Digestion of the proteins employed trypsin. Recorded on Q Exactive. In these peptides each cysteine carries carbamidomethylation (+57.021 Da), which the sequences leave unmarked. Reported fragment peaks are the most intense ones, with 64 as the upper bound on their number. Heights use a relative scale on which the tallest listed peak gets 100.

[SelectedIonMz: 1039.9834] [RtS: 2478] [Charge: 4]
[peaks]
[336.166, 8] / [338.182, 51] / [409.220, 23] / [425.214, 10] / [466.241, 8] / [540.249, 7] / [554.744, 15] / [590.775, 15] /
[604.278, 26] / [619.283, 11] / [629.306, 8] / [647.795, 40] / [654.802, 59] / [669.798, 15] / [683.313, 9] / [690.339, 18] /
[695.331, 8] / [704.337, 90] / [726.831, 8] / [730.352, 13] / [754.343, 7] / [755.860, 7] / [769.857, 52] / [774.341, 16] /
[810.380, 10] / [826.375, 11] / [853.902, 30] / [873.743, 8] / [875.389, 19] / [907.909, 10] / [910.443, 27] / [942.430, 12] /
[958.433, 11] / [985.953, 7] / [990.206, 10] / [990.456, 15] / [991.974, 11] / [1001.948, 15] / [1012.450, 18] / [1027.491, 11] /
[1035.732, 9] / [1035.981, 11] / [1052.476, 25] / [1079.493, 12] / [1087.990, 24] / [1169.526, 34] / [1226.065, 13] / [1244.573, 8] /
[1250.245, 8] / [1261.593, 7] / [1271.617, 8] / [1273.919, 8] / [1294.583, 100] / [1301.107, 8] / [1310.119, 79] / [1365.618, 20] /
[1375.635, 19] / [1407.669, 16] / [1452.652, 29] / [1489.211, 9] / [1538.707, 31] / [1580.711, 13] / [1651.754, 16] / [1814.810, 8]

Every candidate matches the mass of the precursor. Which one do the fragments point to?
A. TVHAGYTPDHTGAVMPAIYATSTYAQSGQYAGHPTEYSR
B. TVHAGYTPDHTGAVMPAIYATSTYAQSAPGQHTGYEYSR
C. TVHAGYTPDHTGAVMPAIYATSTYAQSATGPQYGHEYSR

Answer B: TVHAGYTPDHTGAVMPAIYATSTYAQSAPGQHTGYEYSR. For the b and y ions, the match counts are 42 for A, 46 for B and 44 for C.

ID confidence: very strong, 99%
Marked peaks:
338.182: b3
409.220: b4
425.214: y3
466.241: b5
540.249: b10^2
590.775: b11^2
619.283: b12^2
629.306: b6
647.795: y11^2
654.802: b13^2
683.313: y12^2
695.331: b14-H2O^2
704.337: b14^2
726.831: y13^2
730.352: b7
769.857: b15^2
774.341: y6
826.375: y15^2
853.902: b17^2
873.743: y24^3
875.389: y7
907.909: y16^2
910.443: b18^2
942.430: b9
958.433: y17^2
991.974: b19^2
1001.948: y18^2
1012.450: y8
1027.491: b20^2
1035.732: precursor-NH3^4
1035.981: precursor-NH3^4 13C
1052.476: y19^2
1079.493: b10
1087.990: y20^2
1169.526: y21^2
1226.065: y22^2
1250.245: y35^3
1261.593: y23^2
1273.919: y36^3
1294.583: y11
1301.107: y24-H2O^2
1310.119: y24^2
1365.618: y12
1375.635: y25^2
1407.669: b14
1452.652: y13
1538.707: b15
1580.711: y14
1651.754: y15
1814.810: y16